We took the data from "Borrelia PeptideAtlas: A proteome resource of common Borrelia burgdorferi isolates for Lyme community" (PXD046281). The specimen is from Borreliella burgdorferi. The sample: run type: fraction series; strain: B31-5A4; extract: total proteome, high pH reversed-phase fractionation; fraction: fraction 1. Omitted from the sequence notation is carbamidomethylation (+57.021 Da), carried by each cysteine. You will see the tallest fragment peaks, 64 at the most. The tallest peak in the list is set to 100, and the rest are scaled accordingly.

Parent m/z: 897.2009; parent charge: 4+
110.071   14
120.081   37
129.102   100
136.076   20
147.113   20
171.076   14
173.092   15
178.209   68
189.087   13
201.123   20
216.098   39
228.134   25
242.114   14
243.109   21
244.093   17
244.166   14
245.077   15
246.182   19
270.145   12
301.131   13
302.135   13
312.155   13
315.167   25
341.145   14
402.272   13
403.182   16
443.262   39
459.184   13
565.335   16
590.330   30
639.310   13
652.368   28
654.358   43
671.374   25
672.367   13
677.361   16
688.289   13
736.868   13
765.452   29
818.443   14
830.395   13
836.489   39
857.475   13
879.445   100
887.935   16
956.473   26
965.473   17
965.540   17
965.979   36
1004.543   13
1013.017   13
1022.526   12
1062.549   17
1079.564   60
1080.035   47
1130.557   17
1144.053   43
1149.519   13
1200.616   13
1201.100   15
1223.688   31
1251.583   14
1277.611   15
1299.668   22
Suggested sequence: no reliable match
Precursor neutral mass: 3584.774 Da